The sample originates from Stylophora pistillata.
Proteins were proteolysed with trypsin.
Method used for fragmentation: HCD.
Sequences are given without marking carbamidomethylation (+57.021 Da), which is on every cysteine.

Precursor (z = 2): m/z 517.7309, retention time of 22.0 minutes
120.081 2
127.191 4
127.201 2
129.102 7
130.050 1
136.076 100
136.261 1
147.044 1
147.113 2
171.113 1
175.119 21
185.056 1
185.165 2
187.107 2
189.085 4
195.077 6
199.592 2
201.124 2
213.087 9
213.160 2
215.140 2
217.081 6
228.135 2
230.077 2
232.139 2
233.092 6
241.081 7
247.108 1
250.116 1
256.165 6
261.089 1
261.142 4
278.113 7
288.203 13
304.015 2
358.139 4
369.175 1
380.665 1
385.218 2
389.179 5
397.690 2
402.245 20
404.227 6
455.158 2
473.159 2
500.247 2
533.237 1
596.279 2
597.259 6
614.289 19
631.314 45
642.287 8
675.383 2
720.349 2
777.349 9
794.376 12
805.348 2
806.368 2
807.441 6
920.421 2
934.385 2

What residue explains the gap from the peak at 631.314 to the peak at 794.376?
The step is 163.062; tyrosine (Y) has residue mass 163.063 and matches it.

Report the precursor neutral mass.
1033.447 Da. Working: subtract the proton mass 1.00728 from the m/z, then multiply by 2.

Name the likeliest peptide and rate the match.
[Gln->pyro-Glu]-QEYNDNLR
Certainty: good

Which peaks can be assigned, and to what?
| m/z | ion |
|---|---|
| 136.076 | imm. Y |
| 631.314 | y5 |
| 175.119 | y1 |
| 402.245 | y3 |
| 614.289 | y5-NH3 |
| 288.203 | y2 |
| 794.376 | y6 |
| 777.349 | y6-NH3 |
| 213.087 | a2 |
| 278.113 | internal YN |
| 241.081 | b2 |
| 389.179 | y6-NH3(2+) |
| 397.690 | y6(2+) |
| 385.218 | y3-NH3 |
| 228.135 | internal NL |
| 500.247 | y4-NH3 |
| 230.077 | internal ND |
| 250.116 | internal YN-CO |

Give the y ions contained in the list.
y1, y2, y3, y5 and y6.

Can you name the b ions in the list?
b2.

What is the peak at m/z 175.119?
That's y1 at m/z 175.119, in other words the last residue (R), charge 1+.

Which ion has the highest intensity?
m/z: 136.076 | Ion: imm. Y | Description: the immonium ion of tyrosine